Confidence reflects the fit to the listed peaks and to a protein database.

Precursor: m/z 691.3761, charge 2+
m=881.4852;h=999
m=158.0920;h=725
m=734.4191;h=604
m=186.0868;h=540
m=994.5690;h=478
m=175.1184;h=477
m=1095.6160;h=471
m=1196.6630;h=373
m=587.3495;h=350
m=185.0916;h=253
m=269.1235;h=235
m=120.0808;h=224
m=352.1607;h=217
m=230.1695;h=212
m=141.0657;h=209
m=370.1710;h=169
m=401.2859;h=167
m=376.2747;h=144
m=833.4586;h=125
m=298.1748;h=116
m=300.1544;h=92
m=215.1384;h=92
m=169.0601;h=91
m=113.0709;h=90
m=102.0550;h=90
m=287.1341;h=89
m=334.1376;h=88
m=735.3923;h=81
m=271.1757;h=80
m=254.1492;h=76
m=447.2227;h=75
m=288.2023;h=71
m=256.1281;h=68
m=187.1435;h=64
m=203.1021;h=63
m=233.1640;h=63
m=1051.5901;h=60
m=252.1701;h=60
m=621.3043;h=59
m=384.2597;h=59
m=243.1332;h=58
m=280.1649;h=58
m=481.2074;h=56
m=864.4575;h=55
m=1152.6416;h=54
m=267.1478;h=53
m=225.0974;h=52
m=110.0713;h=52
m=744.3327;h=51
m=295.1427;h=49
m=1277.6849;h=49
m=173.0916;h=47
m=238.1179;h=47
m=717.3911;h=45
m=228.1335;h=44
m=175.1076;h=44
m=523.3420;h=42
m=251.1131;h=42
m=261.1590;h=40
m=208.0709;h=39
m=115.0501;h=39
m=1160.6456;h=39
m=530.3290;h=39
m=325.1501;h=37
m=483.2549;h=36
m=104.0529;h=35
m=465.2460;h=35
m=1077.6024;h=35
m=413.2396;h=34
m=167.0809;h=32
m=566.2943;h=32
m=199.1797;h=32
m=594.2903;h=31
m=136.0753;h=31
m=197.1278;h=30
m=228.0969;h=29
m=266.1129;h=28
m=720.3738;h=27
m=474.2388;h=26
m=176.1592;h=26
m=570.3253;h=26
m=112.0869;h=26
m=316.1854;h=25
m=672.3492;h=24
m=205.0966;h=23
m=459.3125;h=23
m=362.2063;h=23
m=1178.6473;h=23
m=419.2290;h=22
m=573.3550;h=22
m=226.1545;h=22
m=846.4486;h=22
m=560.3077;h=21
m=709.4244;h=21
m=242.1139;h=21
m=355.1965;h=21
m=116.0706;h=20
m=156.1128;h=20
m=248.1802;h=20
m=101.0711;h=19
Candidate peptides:
#1 NATTLFFGELLR, firm, 99%
PTMs: none; Elemental formula: C64H100N16O18; Calculated mass: 1380.7402 Da; Precursor error: -1.8 ppm; Explained intensity: 75%; Bonds covered: 10 of 11; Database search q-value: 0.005; Source protein: 4Fe-4S ferredoxin-type domain-containing protein (NEMVEDRAFT_v1g111058, A7SAJ7); Protein positions: 27-38; Measured neutral mass: 1380.738 Da
Explained peaks: 881.49 (y7); 158.09 (a2); 734.42 (y6); 186.09 (b2); 994.57 (y8); 175.12 (y1); 1095.62 (y9); 1196.66 (y10); 587.35 (y5); 185.09 (internal TT-H2O); 269.12 (b3-H2O); 120.08 (immonium F); 370.17 (b4-H2O); 401.29 (y3); 298.17 (internal TTL-H2O); 300.15 (internal GEL); 215.14 (internal TL); 169.06 (b2-NH3); 102.06 (immonium E); 287.13 (b3); 334.14 (internal FGE); 271.18 (y2-NH3); 447.22 (internal FGEL); 288.20 (y2); 187.14 (internal TL-CO); 203.10 (internal TT); 233.16 (internal LF-CO); 384.26 (y3-NH3); 243.13 (internal EL); 481.21 (internal FFGE); 864.46 (y7-NH3); 267.15 (internal FF-CO); 295.14 (internal FF); 173.09 (internal AT); 717.39 (y6-NH3); 175.11 (internal TT-CO); 261.16 (internal LF); 530.33 (y4); 483.25 (b5-H2O); 465.25 (internal LFFG); 1077.60 (y9-H2O); 413.24 (internal GELL); 197.13 (internal TL-H2O); 570.33 (y5-NH3); 112.09 (immonium R-NH3); 316.19 (internal TTL); 205.10 (internal FG); 362.21 (internal TLF); 1178.65 (y10-H2O)

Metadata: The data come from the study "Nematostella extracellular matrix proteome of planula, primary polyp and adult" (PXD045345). Derived from Nematostella vectensis. Conditions of this sample: material: decellularized mesoglea (extracellular matrix). Digested with trypsin. The instrument was Q Exactive.